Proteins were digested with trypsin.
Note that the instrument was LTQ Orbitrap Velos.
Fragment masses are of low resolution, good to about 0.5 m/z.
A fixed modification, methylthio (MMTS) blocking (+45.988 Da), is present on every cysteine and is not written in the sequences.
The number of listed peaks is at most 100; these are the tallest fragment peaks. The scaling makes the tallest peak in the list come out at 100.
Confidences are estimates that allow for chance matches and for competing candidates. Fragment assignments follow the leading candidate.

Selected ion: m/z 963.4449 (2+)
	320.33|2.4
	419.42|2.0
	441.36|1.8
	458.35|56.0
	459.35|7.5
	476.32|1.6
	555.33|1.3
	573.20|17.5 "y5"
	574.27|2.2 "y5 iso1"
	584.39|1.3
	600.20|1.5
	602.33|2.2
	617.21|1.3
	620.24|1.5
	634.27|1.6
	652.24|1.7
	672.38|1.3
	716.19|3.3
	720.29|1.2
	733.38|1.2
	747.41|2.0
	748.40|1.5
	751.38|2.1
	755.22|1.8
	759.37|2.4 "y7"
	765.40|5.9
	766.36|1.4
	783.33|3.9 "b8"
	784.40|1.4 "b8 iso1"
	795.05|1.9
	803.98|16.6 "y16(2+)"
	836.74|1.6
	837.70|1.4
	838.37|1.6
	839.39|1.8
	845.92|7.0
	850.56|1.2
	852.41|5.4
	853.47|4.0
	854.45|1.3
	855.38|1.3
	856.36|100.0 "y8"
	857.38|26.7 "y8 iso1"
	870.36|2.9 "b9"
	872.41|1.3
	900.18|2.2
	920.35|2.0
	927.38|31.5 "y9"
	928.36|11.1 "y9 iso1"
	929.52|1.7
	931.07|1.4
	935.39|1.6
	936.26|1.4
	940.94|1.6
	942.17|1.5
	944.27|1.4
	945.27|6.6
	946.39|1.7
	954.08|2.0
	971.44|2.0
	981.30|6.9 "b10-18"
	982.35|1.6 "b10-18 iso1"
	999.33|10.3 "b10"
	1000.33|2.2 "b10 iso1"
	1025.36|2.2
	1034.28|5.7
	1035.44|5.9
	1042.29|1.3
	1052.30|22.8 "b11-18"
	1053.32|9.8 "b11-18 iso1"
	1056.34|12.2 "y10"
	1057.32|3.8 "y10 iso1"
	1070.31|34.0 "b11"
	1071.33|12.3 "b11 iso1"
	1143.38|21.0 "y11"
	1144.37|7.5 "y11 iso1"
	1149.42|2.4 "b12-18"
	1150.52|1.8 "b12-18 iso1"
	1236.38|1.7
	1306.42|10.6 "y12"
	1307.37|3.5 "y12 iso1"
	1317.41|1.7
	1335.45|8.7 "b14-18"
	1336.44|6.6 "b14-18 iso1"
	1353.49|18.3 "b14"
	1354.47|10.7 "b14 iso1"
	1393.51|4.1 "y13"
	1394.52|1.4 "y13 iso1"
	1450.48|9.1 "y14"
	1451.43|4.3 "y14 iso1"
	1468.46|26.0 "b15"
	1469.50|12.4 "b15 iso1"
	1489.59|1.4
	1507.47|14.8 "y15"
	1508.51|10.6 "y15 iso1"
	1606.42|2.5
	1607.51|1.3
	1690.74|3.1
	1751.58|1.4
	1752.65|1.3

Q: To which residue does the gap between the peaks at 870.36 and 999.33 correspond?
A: Peak-to-peak difference 128.97; matches glutamate (E), residue mass 129.04.

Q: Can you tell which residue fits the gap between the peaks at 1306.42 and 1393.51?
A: The separation is 87.09, consistent with serine (S) at residue mass 87.03.

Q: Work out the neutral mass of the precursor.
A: 1924.875 Da = 2 × (m/z − 1.00728).

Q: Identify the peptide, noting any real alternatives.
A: GYVVGGSYSEAPSVDPGER (near certain, 99%)

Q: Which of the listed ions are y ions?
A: y5, y7, y8, y9, y10, y11, y12, y13, y14, y15 and y16.

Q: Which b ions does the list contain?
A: b8, b9, b10, b11, b14 and b15.

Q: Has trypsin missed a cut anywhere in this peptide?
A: It has none.